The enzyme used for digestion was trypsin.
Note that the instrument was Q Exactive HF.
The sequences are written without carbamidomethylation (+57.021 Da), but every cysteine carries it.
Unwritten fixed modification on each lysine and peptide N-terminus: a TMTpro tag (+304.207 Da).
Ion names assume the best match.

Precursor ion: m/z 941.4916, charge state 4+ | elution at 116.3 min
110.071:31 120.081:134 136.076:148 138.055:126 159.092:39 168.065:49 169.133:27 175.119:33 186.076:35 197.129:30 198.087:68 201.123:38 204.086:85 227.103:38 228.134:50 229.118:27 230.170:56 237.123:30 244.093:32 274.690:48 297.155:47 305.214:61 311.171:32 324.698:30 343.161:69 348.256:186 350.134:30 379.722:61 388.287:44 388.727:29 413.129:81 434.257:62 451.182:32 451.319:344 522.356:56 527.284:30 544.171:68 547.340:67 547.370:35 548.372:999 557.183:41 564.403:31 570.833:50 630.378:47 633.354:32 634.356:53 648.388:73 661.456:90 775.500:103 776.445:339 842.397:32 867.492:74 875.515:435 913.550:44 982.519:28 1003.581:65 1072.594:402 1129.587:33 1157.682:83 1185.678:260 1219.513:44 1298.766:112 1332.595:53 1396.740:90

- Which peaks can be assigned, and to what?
  y1 +K	451.319
y2 +P	548.372
y2++	274.690
y3 +L	661.456
y4 +N	775.500
b1 +E	434.257
b2 +I	547.340
b3 +T	648.388
b4 +Q	776.445
b5 +V	875.515
b6 +Q	1003.581
b9 +S(+79.97)LI	1396.740
b3-H2O	630.378
b7-H3PO4	1072.594
b8-H3PO4	1185.678
b9-H3PO4	1298.766
internal-DI-CO	201.123
internal-QV	228.134
internal-DI	229.118
internal-QD	244.093
internal-NDI	343.161
internal-YAD	350.134
internal-TYAD	451.182
Y immonium	136.076
whole tag	305.214

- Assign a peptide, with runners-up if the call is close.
  EITQVQS(+79.97)LIQDTNDINDITYADLNLPK [fairly high, 95%]

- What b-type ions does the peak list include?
  b1, b2, b3, b4, b5, b6 and b9.

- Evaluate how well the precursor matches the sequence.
  Expected m/z 941.4888; deviation +3.0 ppm.